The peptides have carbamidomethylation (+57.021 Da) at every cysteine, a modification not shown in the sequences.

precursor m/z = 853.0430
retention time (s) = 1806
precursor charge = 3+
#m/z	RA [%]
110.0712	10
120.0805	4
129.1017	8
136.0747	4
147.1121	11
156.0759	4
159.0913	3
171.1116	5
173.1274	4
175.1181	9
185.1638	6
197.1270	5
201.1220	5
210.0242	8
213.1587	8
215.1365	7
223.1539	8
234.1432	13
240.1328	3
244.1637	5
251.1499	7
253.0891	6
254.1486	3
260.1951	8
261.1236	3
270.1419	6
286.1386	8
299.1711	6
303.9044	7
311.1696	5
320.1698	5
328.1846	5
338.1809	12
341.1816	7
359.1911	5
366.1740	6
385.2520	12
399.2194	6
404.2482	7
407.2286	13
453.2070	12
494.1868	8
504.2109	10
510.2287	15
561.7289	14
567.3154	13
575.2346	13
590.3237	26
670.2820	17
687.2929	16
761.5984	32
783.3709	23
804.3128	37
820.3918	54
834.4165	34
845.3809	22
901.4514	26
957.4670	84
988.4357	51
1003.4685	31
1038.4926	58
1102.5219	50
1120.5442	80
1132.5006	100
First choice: VTHN[Deamidated]GLCHSDLHM[Oxidation]AFDDWGISK [0.98]
Mods: deamidation on N4 and oxidation on M13; Calculated monoisotopic mass: 2556.1162 Da; Precursor error: -3.5 ppm; Share of listed intensity explained: 20%; Bond coverage: 10 of 21; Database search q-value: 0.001; Source protein: Enoyl reductase (ER) domain-containing protein (PPAR00522_LOCUS15430, A0A7S0VAU5)
Fragment assignments: 110.0712 is Imm-H; 120.0805 is Imm-F; 129.1017 is y1-H2O; 147.1121 is y1; 159.0913 is Imm-W; 173.1274 is a2; 201.1220 is b2; 234.1432 is y2; 286.1386 is internal N[Deamidated]GL; 320.1698 is b3-H2O; 338.1809 is b3; 366.1740 is internal DLH; 404.2482 is y4; 453.2070 is b4; 510.2287 is b5; 561.7289 is b10++; 590.3237 is y5; 1038.4926 is y9

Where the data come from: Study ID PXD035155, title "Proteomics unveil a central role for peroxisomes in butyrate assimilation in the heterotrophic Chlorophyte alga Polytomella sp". Species sampled: Polytomella sp. SAG 198.80. The sample: strain: SAG 198.80; material: cells; medium: HBP medium with butyrate (1 gC/L); time: exponential growth phase. The proteins had been digested by trypsin. The mass spectrometer used for acquisition was Q Exactive HF.